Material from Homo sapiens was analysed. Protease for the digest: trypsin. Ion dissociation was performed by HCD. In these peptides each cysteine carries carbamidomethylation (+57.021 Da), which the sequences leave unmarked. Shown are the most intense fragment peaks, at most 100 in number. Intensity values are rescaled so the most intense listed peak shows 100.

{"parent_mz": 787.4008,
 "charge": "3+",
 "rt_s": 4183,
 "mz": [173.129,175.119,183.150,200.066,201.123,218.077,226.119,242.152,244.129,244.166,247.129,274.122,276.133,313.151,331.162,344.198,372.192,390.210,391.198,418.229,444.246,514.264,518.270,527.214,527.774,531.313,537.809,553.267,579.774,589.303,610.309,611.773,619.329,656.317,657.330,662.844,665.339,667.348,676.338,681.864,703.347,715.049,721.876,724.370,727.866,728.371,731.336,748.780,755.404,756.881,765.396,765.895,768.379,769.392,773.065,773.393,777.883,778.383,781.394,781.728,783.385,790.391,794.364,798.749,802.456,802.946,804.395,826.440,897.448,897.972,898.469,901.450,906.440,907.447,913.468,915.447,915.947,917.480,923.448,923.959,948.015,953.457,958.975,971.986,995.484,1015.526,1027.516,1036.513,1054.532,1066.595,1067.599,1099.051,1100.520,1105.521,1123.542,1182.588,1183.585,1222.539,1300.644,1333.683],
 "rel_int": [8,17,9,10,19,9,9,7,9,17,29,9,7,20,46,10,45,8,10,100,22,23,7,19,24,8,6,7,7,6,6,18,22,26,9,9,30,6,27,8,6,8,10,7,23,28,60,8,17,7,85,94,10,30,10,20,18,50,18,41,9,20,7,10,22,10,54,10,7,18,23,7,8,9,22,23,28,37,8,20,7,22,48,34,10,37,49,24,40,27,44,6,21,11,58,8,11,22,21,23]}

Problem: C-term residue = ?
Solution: Residue: lysine (K).

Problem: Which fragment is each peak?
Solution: 200.066 b(2)-H2O; 218.077 b(2); 313.151 b(3)-H2O; 331.162 b(3); 418.229 y(4); 444.246 b(4); 514.264 y(10)++; 531.313 y(5); 553.267 b(10)-H2O++; 619.329 y(12)++; 662.844 y(13)++; 667.348 b(12)++; 724.370 b(13)++; 755.404 y(7); 781.394 prec-H2O+++; 781.728 prec-NH3+++; 826.440 y(8); 906.440 b(17)-H2O++; 913.468 y(9); 915.447 b(17)++; 915.947 b(17)++ iso1; 923.448 y(17)++; 958.975 y(18)++; 971.986 b(18)++; 1015.526 y(19)++; 1027.516 y(10); 1036.513 b(9); 1099.051 b(21)-NH3++; 1105.521 b(10)-H2O; 1123.542 b(10); 1333.683 b(12)

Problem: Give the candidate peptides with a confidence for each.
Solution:
1. (carb)-SSLLASRYDSPINSASHIPSSK (prob. 99%)

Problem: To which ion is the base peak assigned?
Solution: m/z 418.229 represents y(4), namely the last 4 residues (PSSK), charge 1+.

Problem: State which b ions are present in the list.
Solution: b2, b3, b4, b9, b10, b12, b13, b17 and b18.

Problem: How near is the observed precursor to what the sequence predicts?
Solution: Theoretical m/z = 787.3995, thus error = +1.6 ppm.

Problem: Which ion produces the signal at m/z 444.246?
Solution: m/z 444.246 = b(4); the first 4 residues (SSLL), charge 1+.